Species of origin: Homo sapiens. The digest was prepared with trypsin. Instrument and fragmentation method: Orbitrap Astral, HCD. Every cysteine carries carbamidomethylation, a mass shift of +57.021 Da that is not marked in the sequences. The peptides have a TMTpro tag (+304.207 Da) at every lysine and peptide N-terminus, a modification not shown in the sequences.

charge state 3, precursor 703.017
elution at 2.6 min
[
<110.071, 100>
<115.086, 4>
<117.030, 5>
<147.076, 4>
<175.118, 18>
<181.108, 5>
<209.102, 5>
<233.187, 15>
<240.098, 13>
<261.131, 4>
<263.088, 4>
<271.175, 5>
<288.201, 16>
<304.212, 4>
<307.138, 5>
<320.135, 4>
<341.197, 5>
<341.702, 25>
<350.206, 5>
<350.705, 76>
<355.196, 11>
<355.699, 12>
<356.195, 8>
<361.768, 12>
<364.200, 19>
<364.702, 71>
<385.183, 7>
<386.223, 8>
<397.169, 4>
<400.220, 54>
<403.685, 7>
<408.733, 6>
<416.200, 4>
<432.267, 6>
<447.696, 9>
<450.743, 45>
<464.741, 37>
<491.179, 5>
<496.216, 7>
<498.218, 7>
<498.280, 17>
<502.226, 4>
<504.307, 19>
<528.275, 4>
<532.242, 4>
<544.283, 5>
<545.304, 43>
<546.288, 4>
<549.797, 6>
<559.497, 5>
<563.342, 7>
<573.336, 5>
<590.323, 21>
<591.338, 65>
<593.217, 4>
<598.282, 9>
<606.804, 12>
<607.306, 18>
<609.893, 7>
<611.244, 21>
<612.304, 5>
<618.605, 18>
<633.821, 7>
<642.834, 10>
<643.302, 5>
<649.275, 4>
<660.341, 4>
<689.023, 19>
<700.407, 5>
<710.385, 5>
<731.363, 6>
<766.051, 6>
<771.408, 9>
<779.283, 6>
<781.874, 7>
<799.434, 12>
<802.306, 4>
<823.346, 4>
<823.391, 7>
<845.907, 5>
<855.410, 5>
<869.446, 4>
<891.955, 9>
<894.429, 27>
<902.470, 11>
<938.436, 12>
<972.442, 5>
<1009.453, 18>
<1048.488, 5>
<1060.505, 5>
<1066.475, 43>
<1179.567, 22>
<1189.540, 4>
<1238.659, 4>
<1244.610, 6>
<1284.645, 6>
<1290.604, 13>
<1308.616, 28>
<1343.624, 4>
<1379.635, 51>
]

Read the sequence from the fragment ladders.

Converting the precursor at m/z 703.017 (3+) to neutral mass gives 2106.029 Da.

y-ion ladder, read starting at the C-terminus, from H2O plus a proton (19.018):
y1 175.118: +156.100 = R
y2 288.201: +113.083 = L/I
y4 545.304: +257.103 = a gap that may be A + W, or C(+57.02) + P, or E + Q (this step gives no order)
y6 823.391: +278.087 = a gap that may be D + Y, or M + M(+15.99) (this step gives no order)
y7 894.429: +71.038 = A
y8 1009.453: +115.024 = D
y9 1066.475: +57.022 = G
y10 1179.567: +113.092 = L/I
y11 1308.616: +129.049 = maybe E
y12 1379.635: +71.019 = A
Difference between MH+ and the last y ion: 727.40 = a gap, left open

From the N-terminus, the b series, with one proton (1.007) as its origin:
b2 504.307: +503.300 = a gap that may be A + Q, after taking off the terminal +304.21 (this step gives no order)
b3 591.338: +87.031 = S
b5 799.434: +208.096 = a gap that may be A + H (this step gives no order)
b(n) 1284.645: +485.211 = a gap, left open

Given the precursor mass, the b ion at 591.338 and the y ion at 1379.635 break bonds that are 137.07 apart: H

Together the steps give <gap 503.300>SHA<gap 129.049>LGDA<gap 278.087><gap 257.103>LR, with each open stretch written as its mass. L = Leu or Ile.

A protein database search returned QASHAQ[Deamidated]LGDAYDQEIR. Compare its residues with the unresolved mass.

503.300 = [TMTpro]-QA (calculated 503.303)
129.049 = Q[Deamidated] (calculated 129.043)
278.087 = YD (calculated 278.090)
257.103 = QE (calculated 257.101)
Calculated mass 2106.030 Da; observed 2106.029 Da.

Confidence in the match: very strong, 99%
Fragment ions: 110.07 -> immonium H; 175.12 -> y1; 181.11 -> int. HA-CO; 209.10 -> int. HA; 271.18 -> y2-NH3; 288.20 -> y2; 355.70 -> b4-H2O 2+; 356.20 -> b4-NH3 2+; 364.70 -> b4 2+; 400.22 -> b5 2+; 403.69 -> y6-NH3 2+; 464.74 -> b6 2+; 504.31 -> b2; 528.28 -> y4-NH3; 545.30 -> y4; 549.80 -> b8 2+; 563.34 -> a3; 573.34 -> b3-H2O; 591.34 -> b3; 607.31 -> b9 2+; 633.82 -> b10-H2O 2+; 642.83 -> b10 2+; 643.30 -> y5-NH3; 710.39 -> b4-H2O; 781.87 -> b12 2+; 799.43 -> b5; 823.39 -> y6; 845.91 -> b13 2+; 894.43 -> y7; 1009.45 -> y8; 1066.48 -> y9; 1179.57 -> y10; 1284.65 -> b10; 1290.60 -> y11-H2O; 1308.62 -> y11; 1379.64 -> y12